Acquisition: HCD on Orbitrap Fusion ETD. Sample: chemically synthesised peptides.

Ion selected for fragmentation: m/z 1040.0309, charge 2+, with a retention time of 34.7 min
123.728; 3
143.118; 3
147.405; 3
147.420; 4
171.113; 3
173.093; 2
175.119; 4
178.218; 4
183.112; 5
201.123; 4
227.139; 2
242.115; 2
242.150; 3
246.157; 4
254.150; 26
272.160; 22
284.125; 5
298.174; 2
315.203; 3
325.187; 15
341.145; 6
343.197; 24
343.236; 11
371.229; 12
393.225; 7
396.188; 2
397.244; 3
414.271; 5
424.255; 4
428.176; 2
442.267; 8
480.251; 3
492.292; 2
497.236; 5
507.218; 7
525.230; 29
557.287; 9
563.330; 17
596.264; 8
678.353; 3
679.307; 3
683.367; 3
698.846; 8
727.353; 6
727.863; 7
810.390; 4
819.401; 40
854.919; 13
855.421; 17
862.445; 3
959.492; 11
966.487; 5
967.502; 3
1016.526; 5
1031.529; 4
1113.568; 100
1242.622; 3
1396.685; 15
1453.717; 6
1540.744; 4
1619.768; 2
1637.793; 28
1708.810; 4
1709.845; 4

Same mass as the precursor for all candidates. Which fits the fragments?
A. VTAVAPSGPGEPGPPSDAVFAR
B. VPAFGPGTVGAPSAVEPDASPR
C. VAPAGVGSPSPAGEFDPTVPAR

Answer: A

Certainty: 0.99
Peaks accounted for: 175.119 (y1+), 246.157 (y2+), 393.225 (y3+), 492.292 (y4+), 563.330 (y5+), 678.353 (y6+), 862.445 (y8+), 959.492 (y9+), 1016.526 (y10+), 1113.568 (y11+), 557.287 (y11++), 1242.622 (y12+), 1396.685 (y14+), 698.846 (y14++), 1453.717 (y15+), 727.353 (y15++), 1540.744 (y16+), 1637.793 (y17+), 819.401 (y17++), 1708.810 (y18+), 854.919 (y18++), 201.123 (b2+), 272.160 (b3+), 371.229 (b4+), 442.267 (b5+), 683.367 (b8+), 966.487 (b11+), 1619.768 (y17-H2O+), 810.390 (y17-H2O++), 183.112 (b2-H2O+), 254.150 (b3-H2O+), 424.255 (b5-H2O+), 343.236 (a4+), 414.271 (a5+), 1031.529 (precursor-NH3++), 143.118 (AV-CO internal), 171.113 (AV internal), 173.093 (TA internal), 242.115 (PSG internal), 242.150 (AVA internal), 284.125 (PGE internal), 341.145 (GPGE internal), 343.197 (TAVA internal), 396.188 (PSGPG internal), 525.230 (PSGPGE internal), 727.863 (y15++ iso1), 855.421 (y18++ iso1), 967.502 (b11+ iso1)